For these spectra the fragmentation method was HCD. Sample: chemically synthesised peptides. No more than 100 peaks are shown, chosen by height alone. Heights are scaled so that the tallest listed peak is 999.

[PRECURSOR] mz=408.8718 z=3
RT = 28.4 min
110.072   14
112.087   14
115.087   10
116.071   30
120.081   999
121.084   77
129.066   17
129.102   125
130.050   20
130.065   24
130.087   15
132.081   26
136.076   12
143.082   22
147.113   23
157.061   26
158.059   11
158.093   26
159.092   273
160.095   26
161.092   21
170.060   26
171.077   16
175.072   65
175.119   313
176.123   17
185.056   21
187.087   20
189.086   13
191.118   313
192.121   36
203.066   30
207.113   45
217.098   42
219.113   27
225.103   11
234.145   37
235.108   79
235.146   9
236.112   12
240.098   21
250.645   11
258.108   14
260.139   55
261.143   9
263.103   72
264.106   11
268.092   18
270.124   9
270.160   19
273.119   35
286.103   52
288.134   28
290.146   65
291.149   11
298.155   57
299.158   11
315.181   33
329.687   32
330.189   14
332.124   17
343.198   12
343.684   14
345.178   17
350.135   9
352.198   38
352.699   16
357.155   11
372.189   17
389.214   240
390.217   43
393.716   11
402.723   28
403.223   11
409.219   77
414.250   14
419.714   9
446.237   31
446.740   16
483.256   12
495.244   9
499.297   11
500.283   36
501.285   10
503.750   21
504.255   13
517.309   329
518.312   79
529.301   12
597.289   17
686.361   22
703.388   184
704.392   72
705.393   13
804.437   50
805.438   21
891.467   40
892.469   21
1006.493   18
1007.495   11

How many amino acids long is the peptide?
10 residues long.

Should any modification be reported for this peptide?
No, none to report.

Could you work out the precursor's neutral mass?
Take the m/z, subtract 1.00728, multiply what remains by 3, and you get 1223.594 Da.

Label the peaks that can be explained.
175.119 y_1, 290.146 y_2, 389.214 y_3, 517.309 y_4, 703.388 y_5, 352.198 y_5++, 804.437 y_6, 402.723 y_6++, 891.467 y_7, 446.237 y_7++, 1006.493 y_8, 503.750 y_8++, 219.113 b_2, 158.093 y_1-NH3, 273.119 y_2-NH3, 372.189 y_3-NH3, 499.297 y_4-H2O, 500.283 y_4-NH3, 250.645 y_4-NH3++, 686.361 y_5-NH3, 343.684 y_5-NH3++, 393.716 y_6-H2O++, 191.118 a_2, 161.092 internal ST-CO, 171.077 internal ST-H2O, 175.072 internal DS-CO, 185.056 internal DS-H2O, 189.086 internal ST, 203.066 internal DS, 235.108 internal FD-CO, 260.139 internal TW-CO, 263.103 internal FD, 270.124 internal TW-H2O, 288.134 internal TW, 315.181 internal WK, 332.124 internal FDS-H2O, 343.198 internal KVD, 350.135 internal FDS, 414.250 internal WKV, 112.087 R-NH3 immonium, 120.081 F immonium, 159.092 W immonium, 121.084 F immonium isotope, 160.095 W immonium isotope, 176.123 y_1 isotope, 192.121 a_2 isotope, 236.112 internal FD-CO isotope, 261.143 internal TW-CO isotope, 264.106 internal FD isotope, 291.149 y_2 isotope, 352.699 y_5++ isotope, 390.217 y_3 isotope, 403.223 y_6++ isotope, 446.740 y_7++ isotope, 501.285 y_4-NH3 isotope, 504.255 y_8++ isotope, 518.312 y_4 isotope, 704.392 y_5 isotope, 705.393 y_5 2nd isotope, 805.438 y_6 isotope, 892.469 y_7 isotope, 1007.495 y_8 isotope

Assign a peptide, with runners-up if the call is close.
AFDSTWKVDR - confident

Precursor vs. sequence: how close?
The expected m/z is 408.8718, making the error +0.1 ppm.

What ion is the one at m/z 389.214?
That peak, m/z 389.214, is y_3: the last 3 residues (VDR), charge 1+.

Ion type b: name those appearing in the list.
b2.